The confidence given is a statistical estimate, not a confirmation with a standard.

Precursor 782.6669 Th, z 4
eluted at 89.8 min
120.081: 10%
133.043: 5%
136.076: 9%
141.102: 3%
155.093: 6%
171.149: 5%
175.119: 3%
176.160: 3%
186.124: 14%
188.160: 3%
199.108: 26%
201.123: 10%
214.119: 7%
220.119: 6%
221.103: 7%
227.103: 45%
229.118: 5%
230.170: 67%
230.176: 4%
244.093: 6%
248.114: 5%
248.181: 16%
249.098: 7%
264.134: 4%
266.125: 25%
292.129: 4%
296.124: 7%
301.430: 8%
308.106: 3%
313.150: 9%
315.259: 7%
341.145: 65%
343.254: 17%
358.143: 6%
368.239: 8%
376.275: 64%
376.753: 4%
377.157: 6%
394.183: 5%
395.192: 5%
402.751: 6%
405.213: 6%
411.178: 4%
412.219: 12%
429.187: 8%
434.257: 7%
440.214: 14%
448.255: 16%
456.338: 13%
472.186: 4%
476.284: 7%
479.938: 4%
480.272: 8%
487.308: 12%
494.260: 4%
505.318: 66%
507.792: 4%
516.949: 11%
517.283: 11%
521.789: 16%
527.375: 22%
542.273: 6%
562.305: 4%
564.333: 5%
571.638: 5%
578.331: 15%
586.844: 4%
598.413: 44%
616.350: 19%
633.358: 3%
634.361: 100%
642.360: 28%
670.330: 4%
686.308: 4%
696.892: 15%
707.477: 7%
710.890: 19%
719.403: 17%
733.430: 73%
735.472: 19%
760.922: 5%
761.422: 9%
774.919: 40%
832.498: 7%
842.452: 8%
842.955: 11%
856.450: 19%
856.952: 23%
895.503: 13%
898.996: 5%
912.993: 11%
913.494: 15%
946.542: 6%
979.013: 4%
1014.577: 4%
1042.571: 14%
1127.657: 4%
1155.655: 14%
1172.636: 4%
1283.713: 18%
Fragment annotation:
- y3, 634.361
- y4, 733.430
- tag ion, 230.170
- y2, 505.318
- PEN internal, 341.145
- y1, 376.275
- PE internal, 227.103
- b4, 598.413
- b11++, 774.919
- b9++, 642.360
- PE-CO internal, 199.108
- QH internal, 266.125
- b12++ iso1, 856.952
- b3, 527.375
- b12++, 856.450
- b10++, 710.890
- y3-H2O, 616.350
- b5, 735.472
- b9, 1283.713
- b1, 343.254
- b7++, 521.789
- b6++, 448.255
- b8++, 578.331
- b13++ iso1, 913.494
- NV-CO internal, 186.124
- b7, 1042.571
- b8, 1155.655
- PENV internal, 440.214
- b2, 456.338
- b6, 895.503
- y2-H2O, 487.308
- b11+++ iso1, 517.283
- b13++, 912.993
- b11+++, 516.949
- VE-CO internal, 201.123
- imm F, 120.081
- imm Y, 136.076
- b5++, 368.239
- HQY internal, 429.187
- y5, 832.498
- a5, 707.477
- a1, 315.259
- NV internal, 214.119
- HQYL internal, 542.273
- y6, 946.542
- EN internal, 244.093
- MPE internal, 358.143
- QYL internal, 405.213
- QHQ internal, 394.183
- imm C(cam), 133.043
- VE internal, 229.118
- QY internal, 292.129
- a7, 1014.577
- a8, 1127.657
- QY-CO internal, 264.134
- y8, 1172.636
- MPEN internal, 472.186
- C(+57.02)F internal, 308.106
- b9-H2O++, 633.358
Suggested sequence: (+229.16)-LLAAHC(+57.02)FIQHQYLMPENVVEEK(+229.16), 99%
Modified residues: a TMT 6/10/11-plex tag on the N-terminus, carbamidomethylation on C6 and a TMT 6/10/11-plex tag on K22 | Formula: C136[13C]8H225N33[15N]2O38S2 | Theoretical neutral mass: 3126.6400 Da | Mass error: -0.5 ppm | Backbone bonds with an ion: 20 of 21 | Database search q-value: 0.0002 | Protein match: Nuclear receptor-binding protein 2 (Nrbp2, Q91V36) | Residues: 312-333 | Protein's organism: Mus musculus | Order taken from the database: P15-E16

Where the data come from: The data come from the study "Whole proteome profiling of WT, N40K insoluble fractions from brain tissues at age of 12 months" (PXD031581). The sample was obtained from Mus musculus. Conditions of this sample: run type: fraction series; material: hippocampus; time: 12 months of age; extract: RIPA-insoluble fraction (8 M urea, 2% SDS); tmt mix: wild type and N40K transgenic; fraction: 30. For digestion, trypsin was used. Which instrument and fragmentation? Q Exactive HF and HCD.